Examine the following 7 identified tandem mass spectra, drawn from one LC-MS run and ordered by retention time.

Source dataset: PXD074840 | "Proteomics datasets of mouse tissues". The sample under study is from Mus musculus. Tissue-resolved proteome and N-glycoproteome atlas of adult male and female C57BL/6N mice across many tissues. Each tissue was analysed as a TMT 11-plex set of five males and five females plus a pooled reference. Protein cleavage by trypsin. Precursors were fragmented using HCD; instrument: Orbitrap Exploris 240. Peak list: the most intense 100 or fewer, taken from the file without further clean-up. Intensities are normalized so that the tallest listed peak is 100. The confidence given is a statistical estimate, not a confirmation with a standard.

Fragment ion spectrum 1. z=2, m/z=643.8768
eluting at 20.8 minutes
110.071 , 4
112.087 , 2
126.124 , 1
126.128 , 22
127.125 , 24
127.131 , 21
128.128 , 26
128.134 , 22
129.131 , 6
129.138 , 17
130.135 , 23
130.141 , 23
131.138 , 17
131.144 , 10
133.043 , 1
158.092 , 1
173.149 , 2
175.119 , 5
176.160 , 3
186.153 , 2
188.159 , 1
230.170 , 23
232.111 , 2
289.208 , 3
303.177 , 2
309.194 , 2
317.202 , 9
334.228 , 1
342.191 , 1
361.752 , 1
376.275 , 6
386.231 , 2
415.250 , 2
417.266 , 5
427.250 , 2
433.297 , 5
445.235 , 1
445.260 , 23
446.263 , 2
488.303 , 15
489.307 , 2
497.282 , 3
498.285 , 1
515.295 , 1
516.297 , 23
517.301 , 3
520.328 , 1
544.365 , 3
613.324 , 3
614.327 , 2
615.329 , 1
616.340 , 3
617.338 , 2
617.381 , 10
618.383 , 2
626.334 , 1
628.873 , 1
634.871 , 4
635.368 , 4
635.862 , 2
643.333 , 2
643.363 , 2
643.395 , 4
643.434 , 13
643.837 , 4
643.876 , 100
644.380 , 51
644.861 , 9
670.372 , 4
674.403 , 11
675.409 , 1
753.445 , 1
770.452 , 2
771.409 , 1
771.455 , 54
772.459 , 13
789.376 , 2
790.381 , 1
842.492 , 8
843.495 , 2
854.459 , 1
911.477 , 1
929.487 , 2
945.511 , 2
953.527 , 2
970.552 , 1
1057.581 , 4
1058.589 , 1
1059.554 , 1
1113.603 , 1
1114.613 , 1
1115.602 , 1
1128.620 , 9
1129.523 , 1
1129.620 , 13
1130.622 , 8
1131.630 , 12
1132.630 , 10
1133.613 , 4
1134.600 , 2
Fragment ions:
ion	m/z
y1+	376.275
y2+	433.297
y3+	520.328
y4+	617.381
y4++	309.194
y5+	674.403
y6+	771.455
y6++	386.231
y7+	842.492
y8+	970.552
b1+	317.202
b2+	445.260
b3+	516.297
b5+	670.372
b7+	854.459
b8+	911.477
y6-H2O+	753.445
y8-NH3+	953.527
b2-H2O+	427.250
a1+	289.208
a2+	417.266
a3+	488.303
precursor-H2O++	634.871
precursor-NH3++	635.368
precursor++	643.876
tag ion	230.170
reporter	126.124
reporter	126.128
reporter	127.125
reporter	127.131
reporter	128.128
reporter	128.134
reporter	129.131
reporter	129.138
reporter	130.135
reporter	130.141
reporter	131.138
reporter	131.144
b2+ isotope	446.263
a3+ isotope	489.307
b3+ isotope	517.301
y4+ isotope	618.383
precursor++ isotope	644.380
y5+ isotope	675.409
y6+ isotope	772.459
y7+ isotope	843.495
Proposed peptide: [TMT6plex]-SQAPGPSGK[TMT6plex] 0.99
Chemical formula: C50[13C]8H97N13[15N]2O17; Error: -0.4 ppm; Protein's organism: Mus musculus

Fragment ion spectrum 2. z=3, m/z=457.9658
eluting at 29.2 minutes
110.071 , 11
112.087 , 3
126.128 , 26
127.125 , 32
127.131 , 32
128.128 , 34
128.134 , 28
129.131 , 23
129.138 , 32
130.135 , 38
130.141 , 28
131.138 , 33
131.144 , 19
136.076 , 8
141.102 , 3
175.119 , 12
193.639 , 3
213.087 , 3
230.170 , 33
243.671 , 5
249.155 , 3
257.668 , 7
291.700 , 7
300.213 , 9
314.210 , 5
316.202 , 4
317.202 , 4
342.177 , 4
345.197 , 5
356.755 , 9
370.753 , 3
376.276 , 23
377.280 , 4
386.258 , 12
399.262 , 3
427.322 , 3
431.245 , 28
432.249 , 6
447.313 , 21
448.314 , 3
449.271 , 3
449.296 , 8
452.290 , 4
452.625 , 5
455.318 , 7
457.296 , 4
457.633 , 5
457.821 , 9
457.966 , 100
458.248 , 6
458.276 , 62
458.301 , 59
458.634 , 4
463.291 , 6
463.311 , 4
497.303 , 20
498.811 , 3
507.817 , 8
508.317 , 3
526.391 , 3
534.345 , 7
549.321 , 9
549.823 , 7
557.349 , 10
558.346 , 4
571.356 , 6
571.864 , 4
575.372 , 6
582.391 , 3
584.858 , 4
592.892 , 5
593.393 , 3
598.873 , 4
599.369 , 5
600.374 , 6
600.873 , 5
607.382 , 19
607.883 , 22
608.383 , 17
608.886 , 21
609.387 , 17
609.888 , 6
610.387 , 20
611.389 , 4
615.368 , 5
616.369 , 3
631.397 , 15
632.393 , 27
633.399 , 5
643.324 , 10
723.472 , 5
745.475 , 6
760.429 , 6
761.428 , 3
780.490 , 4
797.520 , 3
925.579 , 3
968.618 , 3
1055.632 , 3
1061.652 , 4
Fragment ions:
ion	m/z
y1+	376.276
y2+	447.313
y3+	575.372
y4+	632.393
y5+	745.475
b1++	193.639
b2++	257.668
b3++	314.210
b4++	370.753
b5+	797.520
b5++	399.262
b6+	925.579
b6++	463.291
b7++	498.811
y4-NH3+	615.368
b2-NH3+	497.303
b2-NH3++	249.155
b3-NH3+	610.387
b4-NH3+	723.472
b5-NH3+	780.490
precursor-NH3+++	452.290
precursor+++	457.966
Imm-R-NH3	112.087
tag ion	230.170
reporter	126.128
reporter	127.125
reporter	127.131
reporter	128.128
reporter	128.134
reporter	129.131
reporter	129.138
reporter	130.135
reporter	130.141
reporter	131.138
reporter	131.144
y1+ isotope	377.280
y2+ isotope	448.314
precursor-NH3+++ isotope	452.625
precursor+++ isotope	458.301
precursor+++ 2nd isotope	458.634
b3-NH3+ isotope	611.389
y4-NH3+ isotope	616.369
y4+ isotope	633.399
Proposed peptide: [TMT6plex]-RQILGQAK[TMT6plex] 0.99
Chemical formula: C55[13C]8H112N16[15N]2O15; Error: -0.6 ppm; Protein's organism: Mus musculus

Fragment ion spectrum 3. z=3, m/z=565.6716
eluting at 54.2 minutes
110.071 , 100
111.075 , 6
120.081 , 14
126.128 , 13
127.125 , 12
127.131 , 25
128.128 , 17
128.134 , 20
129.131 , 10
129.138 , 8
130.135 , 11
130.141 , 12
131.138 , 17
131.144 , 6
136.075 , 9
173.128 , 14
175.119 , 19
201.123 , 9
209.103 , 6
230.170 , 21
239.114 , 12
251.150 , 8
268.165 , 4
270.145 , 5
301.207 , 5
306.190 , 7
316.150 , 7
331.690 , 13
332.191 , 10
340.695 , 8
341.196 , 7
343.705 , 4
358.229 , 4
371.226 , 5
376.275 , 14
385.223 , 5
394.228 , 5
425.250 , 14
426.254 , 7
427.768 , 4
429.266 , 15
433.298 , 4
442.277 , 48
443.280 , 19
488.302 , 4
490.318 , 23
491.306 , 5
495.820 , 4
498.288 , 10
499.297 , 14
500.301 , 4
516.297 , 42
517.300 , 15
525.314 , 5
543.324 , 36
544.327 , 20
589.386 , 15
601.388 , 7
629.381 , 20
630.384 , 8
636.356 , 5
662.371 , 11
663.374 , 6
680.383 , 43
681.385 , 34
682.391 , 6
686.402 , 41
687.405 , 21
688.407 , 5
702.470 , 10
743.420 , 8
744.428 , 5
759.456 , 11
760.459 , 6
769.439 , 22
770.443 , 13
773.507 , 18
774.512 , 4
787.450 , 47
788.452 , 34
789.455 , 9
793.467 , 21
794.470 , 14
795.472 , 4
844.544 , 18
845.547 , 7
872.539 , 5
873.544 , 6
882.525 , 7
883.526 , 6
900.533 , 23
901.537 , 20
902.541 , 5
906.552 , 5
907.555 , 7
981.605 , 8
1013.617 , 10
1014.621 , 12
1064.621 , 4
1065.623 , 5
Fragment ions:
ion	m/z
y1+	175.119
y4+	442.277
y5+	543.324
y6+	680.383
y6++	340.695
y7+	793.467
y8+	906.552
y10+	1064.621
b1+	301.207
b2+	358.229
b3+	429.266
b4+	516.297
b5+	629.381
b6+	686.402
b7+	787.450
b8+	900.533
b9+	1013.617
y4-NH3+	425.250
y5-H2O+	525.314
y6-H2O+	662.371
y6-H2O++	331.690
b4-H2O+	498.288
b7-H2O+	769.439
b8-H2O+	882.525
a4+	488.302
a5+	601.388
a7+	759.456
a8+	872.539
SL-CO internal	173.128
SL internal	201.123
HT internal	239.114
LH internal	251.150
PGL internal	268.165
Imm-H	110.071
tag ion	230.170
reporter	126.128
reporter	127.125
reporter	127.131
reporter	128.128
reporter	128.134
reporter	129.131
reporter	129.138
reporter	130.135
reporter	130.141
reporter	131.138
reporter	131.144
Imm-H isotope	111.075
y6-H2O++ isotope	332.191
y6++ isotope	341.196
y4-NH3+ isotope	426.254
y4+ isotope	443.280
b4+ isotope	517.300
y5+ isotope	544.327
b5+ isotope	630.384
y6-H2O+ isotope	663.374
y6+ isotope	681.385
y6+ 2nd isotope	682.391
b6+ isotope	687.405
b6+ 2nd isotope	688.407
a7+ isotope	760.459
b7-H2O+ isotope	770.443
b7+ isotope	788.452
b7+ 2nd isotope	789.455
y7+ isotope	794.470
y7+ 2nd isotope	795.472
a8+ isotope	873.544
b8-H2O+ isotope	883.526
b8+ isotope	901.537
b8+ 2nd isotope	902.541
y8+ isotope	907.555
b9+ isotope	1014.621
y10+ isotope	1065.623
Proposed peptide: [TMT6plex]-AGASLGTLLHTPGLR picked at isotope +2 0.99
Chemical formula: C72[13C]4H130N21[15N]O21; Protein's organism: Mus musculus

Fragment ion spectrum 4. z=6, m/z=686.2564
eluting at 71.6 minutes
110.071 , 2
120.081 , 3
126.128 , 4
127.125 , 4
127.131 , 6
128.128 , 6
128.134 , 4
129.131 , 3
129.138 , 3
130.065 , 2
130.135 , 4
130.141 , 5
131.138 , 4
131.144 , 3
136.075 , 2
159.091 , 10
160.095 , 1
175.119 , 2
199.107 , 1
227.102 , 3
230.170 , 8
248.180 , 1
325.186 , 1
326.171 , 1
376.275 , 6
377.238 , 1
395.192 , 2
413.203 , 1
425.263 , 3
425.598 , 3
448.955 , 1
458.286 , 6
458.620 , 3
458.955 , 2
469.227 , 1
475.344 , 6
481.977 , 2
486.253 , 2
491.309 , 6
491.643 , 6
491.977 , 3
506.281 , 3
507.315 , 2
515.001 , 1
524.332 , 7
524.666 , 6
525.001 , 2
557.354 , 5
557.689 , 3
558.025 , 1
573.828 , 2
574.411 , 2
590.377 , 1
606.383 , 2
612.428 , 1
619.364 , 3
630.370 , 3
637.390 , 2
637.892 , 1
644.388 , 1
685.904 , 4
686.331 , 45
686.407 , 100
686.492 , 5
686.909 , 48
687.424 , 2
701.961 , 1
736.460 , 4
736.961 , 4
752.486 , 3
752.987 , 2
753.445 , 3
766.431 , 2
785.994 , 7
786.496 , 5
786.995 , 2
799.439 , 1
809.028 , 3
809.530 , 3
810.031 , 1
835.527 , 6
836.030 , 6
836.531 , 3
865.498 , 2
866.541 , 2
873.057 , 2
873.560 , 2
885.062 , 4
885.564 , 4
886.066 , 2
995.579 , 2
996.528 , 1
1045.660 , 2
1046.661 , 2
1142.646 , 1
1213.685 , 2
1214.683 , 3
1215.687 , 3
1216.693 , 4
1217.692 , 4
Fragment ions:
ion	m/z
y1+	376.275
y2+	475.344
y3+	574.411
y5+	835.527
y7+	1045.660
y8++	701.961
y9++	752.486
y10++	809.028
y11++	873.057
b7++	637.390
b7+++	425.263
b8+++	458.286
b9++	736.460
b9+++	491.309
b10++	785.994
b10+++	524.332
b11+++	557.354
b12++	885.062
b12+++	590.377
PE-CO internal	199.107
PE internal	227.102
PLN internal	325.186
VPE internal	326.171
PEVS internal	413.203
Imm-H	110.071
Imm-F	120.081
Imm-W	159.091
tag ion	230.170
reporter	126.128
reporter	127.125
reporter	127.131
reporter	128.128
reporter	128.134
reporter	129.131
reporter	129.138
reporter	130.135
reporter	130.141
reporter	131.138
reporter	131.144
Imm-W isotope	160.095
b7+++ isotope	425.598
b8+++ isotope	458.620
b8+++ 2nd isotope	458.955
b9+++ isotope	491.643
b9+++ 2nd isotope	491.977
b10+++ isotope	524.666
b10+++ 2nd isotope	525.001
b11+++ isotope	557.689
b11+++ 2nd isotope	558.025
b7++ isotope	637.892
b9++ isotope	736.961
y9++ isotope	752.987
b10++ isotope	786.496
b10++ 2nd isotope	786.995
y10++ isotope	809.530
y10++ 2nd isotope	810.031
y5+ isotope	836.531
y11++ isotope	873.560
b12++ isotope	885.564
b12++ 2nd isotope	886.066
y7+ isotope	1046.661
Proposed peptide: [TMT6plex]-LLHK[TMT6plex]GHEVVVVVPEVSWQLTK[TMT6plex]PLNFVVK[TMT6plex] picked at isotope +1 0.99
Chemical formula: C184[13C]16H324N42[15N]4O45; Protein's organism: Mus musculus

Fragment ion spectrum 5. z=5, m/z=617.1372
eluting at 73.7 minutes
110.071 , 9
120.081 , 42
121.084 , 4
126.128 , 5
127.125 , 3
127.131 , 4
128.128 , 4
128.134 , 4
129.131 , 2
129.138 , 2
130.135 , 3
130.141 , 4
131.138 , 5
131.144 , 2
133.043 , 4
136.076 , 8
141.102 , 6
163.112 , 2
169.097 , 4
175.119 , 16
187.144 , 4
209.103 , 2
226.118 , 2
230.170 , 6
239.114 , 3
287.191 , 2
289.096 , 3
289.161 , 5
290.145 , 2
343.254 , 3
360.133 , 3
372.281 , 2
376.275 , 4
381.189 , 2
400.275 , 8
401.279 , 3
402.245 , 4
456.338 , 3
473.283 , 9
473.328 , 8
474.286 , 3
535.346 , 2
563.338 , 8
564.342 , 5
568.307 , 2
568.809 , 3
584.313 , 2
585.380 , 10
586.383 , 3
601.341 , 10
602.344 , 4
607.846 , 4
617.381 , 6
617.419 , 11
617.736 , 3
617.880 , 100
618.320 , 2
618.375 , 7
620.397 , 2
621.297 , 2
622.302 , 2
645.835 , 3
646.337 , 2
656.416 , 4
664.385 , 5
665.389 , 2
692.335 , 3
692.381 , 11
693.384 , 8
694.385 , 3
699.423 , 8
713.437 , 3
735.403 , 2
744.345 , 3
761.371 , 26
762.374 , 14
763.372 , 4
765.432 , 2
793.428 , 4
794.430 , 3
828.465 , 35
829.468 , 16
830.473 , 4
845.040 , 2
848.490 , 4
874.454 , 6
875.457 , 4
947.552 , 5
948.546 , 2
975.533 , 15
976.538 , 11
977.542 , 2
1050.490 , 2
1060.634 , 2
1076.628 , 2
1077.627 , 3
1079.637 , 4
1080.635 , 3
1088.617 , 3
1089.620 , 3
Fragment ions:
ion	m/z
y1+	175.119
y10++	607.846
y11++	664.385
y13++	793.428
b2+	239.114
b8++	568.307
Imm-H	110.071
Imm-F	120.081
tag ion	230.170
reporter	126.128
reporter	127.125
reporter	127.131
reporter	128.128
reporter	128.134
reporter	129.131
reporter	129.138
reporter	130.135
reporter	130.141
reporter	131.138
reporter	131.144
Imm-F isotope	121.084
b8++ isotope	568.809
Proposed peptide: THSASFFK[TMT6plex]FLTEELSLDQDRIVIR 0.90
Chemical formula: C137[13C]4H222N35[15N]O41; Error: -0.1 ppm

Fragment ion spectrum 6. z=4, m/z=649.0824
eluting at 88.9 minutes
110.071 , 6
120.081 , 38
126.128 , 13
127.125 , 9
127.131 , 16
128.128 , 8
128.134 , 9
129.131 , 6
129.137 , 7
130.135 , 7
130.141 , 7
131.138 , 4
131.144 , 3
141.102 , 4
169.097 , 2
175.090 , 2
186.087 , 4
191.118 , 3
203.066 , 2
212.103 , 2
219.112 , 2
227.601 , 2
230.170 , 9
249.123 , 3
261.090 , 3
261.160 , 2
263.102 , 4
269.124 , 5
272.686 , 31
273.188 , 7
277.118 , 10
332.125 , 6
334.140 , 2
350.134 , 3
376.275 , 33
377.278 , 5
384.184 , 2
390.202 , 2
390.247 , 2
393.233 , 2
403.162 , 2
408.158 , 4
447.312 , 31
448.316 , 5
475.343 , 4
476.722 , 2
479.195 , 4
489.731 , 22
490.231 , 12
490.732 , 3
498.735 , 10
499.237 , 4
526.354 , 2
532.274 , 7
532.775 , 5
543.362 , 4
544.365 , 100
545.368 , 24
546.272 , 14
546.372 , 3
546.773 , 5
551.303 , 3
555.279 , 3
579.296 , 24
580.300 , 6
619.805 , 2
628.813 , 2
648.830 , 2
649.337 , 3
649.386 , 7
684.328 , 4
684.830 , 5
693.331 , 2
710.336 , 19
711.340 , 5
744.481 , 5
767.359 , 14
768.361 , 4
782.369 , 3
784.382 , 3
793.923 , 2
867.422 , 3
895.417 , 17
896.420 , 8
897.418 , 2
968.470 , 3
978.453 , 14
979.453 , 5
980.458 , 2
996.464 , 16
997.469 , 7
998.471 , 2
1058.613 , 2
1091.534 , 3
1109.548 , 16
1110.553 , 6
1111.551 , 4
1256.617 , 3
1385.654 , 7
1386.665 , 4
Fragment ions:
ion	m/z
y1+	376.275
y2+	447.312
y3+	544.365
y3++	272.686
y5+	744.481
b1+	393.233
b3+	579.296
b4+	710.336
b5+	767.359
b6+	895.417
b7+	996.464
b8+	1109.548
b9+	1256.617
b10+	1385.654
y3-H2O+	526.354
b7-H2O+	978.453
b8-H2O+	1091.534
a3+	551.303
a6+	867.422
a7+	968.470
PA-CO internal	141.102
PA internal	169.097
GQ internal	186.087
AF-CO internal	191.118
DS internal	203.066
AF internal	219.112
FE-CO internal	249.123
EM internal	261.090
LF internal	261.160
FD internal	263.102
FE internal	277.118
EMA internal	332.125
AFD internal	334.140
FDS internal	350.134
LFE internal	390.202
FEM internal	408.158
FEMA internal	479.195
Imm-F	120.081
tag ion	230.170
reporter	126.128
reporter	127.125
reporter	127.131
reporter	128.128
reporter	128.134
reporter	129.131
reporter	129.137
reporter	130.135
reporter	130.141
reporter	131.138
reporter	131.144
y3++ isotope	273.188
y1+ isotope	377.278
y2+ isotope	448.316
y3+ isotope	545.368
y3+ 2nd isotope	546.372
b3+ isotope	580.300
b4+ isotope	711.340
b5+ isotope	768.361
b6+ isotope	896.420
b6+ 2nd isotope	897.418
b7-H2O+ isotope	979.453
b7-H2O+ 2nd isotope	980.458
b7+ isotope	997.469
b7+ 2nd isotope	998.471
b8+ isotope	1110.553
b8+ 2nd isotope	1111.551
b10+ isotope	1386.665
Proposed peptide: [TMT6plex]-YGEMGQTLFEMAFDSIPAK[TMT6plex] 0.99
Chemical formula: C112[13C]8H183N23[15N]2O34S2; Error: -0.2 ppm; Protein's organism: Mus musculus

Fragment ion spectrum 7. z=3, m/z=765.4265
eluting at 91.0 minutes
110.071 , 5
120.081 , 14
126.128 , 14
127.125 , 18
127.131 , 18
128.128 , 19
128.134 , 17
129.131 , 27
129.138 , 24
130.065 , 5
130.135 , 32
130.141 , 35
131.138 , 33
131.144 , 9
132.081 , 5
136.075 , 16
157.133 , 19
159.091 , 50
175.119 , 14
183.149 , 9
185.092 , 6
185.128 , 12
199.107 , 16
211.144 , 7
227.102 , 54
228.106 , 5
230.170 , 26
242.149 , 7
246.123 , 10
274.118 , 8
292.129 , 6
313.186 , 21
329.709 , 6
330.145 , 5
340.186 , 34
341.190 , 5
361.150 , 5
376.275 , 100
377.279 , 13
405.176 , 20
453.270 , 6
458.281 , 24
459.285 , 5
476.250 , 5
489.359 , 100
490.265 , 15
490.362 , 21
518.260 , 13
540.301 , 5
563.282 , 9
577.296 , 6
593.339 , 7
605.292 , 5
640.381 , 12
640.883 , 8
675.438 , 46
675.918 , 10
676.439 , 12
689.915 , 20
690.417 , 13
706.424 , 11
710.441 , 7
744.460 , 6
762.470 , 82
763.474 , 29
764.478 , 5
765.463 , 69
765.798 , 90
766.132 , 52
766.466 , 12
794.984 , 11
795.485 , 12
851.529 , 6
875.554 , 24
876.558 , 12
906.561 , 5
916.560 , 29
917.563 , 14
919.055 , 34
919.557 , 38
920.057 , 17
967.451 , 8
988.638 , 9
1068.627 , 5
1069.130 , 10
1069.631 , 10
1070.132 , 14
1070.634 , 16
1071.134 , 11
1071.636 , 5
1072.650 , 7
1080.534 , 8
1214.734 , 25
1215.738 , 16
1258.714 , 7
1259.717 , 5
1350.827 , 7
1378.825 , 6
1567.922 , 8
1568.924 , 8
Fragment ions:
ion	m/z
y1+	376.275
y2+	489.359
y3+	675.438
y4+	762.470
y5+	875.554
y6+	988.638
y8+	1214.734
b2+	185.128
b3+	313.186
b4+	476.250
b5+	563.282
b9+	967.451
b10+	1080.534
y3-NH3++	329.709
y4-H2O+	744.460
a2+	157.133
IP-CO internal	183.149
SP internal	185.092
PE-CO internal	199.107
IP internal	211.144
PE internal	227.102
LQ internal	242.149
SW-CO internal	246.123
SW internal	274.118
QY internal	292.129
IPE internal	340.186
PSYG internal	405.176
IPEL internal	453.270
PSYGI internal	518.260
PELLS internal	540.301
Imm-Y	136.075
Imm-W	159.091
tag ion	230.170
reporter	126.128
reporter	127.125
reporter	127.131
reporter	128.128
reporter	128.134
reporter	129.131
reporter	129.138
reporter	130.135
reporter	130.141
reporter	131.138
reporter	131.144
PE internal isotope	228.106
IPE internal isotope	341.190
y1+ isotope	377.279
y2+ isotope	490.362
y3+ isotope	676.439
y4+ isotope	763.474
y4+ 2nd isotope	764.478
y5+ isotope	876.558
y8+ isotope	1215.738
Proposed peptide: ALQYSPSYGIPELLSWLK[TMT6plex] 0.99
Chemical formula: C107[13C]4H169N22[15N]O29; Error: +0.7 ppm; Protein's organism: Mus musculus